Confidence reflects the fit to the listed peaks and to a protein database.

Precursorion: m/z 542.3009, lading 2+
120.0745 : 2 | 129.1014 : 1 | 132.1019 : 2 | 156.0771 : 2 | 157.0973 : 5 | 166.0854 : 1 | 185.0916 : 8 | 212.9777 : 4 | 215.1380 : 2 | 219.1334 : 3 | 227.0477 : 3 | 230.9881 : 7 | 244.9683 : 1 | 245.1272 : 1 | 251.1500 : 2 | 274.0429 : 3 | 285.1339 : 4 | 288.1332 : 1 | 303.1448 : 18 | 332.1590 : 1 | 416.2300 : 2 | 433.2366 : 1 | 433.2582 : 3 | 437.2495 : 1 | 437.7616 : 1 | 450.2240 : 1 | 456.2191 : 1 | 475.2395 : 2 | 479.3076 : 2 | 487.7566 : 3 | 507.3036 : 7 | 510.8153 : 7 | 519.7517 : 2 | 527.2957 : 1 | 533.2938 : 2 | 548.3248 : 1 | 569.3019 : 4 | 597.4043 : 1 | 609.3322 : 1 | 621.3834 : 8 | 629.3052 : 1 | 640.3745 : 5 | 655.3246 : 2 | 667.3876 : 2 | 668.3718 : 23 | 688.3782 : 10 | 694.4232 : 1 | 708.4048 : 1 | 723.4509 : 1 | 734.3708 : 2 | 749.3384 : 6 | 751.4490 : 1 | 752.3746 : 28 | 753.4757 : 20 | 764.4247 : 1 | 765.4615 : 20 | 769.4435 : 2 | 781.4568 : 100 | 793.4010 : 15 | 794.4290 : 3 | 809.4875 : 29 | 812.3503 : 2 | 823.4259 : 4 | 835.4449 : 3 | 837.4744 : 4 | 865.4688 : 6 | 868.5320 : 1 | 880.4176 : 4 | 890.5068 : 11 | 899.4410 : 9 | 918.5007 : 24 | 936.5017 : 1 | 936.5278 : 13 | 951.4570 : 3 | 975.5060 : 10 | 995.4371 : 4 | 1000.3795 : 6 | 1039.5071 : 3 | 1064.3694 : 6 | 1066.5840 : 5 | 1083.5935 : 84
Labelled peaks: 781.4568: b7; 1083.5935: precursor; 668.3718: b6; 303.1448: y2; 185.0916: b2; 640.3745: a6; 157.0973: a2; 569.3019: b5; 285.1339: y2-H2O; 416.2300: y3; 533.2938: precursor-H2O^2; 456.2191: b4; 764.4247: b7-NH3; 166.0854: y1; 694.4232: internal PRDLVL
First choice: SPRDLVLHF (prob. 99%)
Precursor error: -0.0 ppm; Bond coverage: 6 of 8; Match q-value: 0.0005; Protein: Late secretory pathway protein AVL9 homolog (AVL9, Q8NBF6); Protein's organism: Homo sapiens; Measured neutral mass: 1082.587 Da; Residues the ladder does not order: S1-P2, R3-D4

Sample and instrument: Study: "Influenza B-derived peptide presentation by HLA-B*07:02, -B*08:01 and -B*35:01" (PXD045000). The sample derives from Homo sapiens. Sample conditions: strain: C1R.B*07:02; material: B-lymphoblastoid cells; genotype: transfected with HLA-B*07:02; treatment: uninfected; extract: HLA class I peptides immunopurified with W6/32 antibody; fraction: pool 5. Proteolytic digestion was not part of the sample preparation. The peptides were measured on Q Exactive.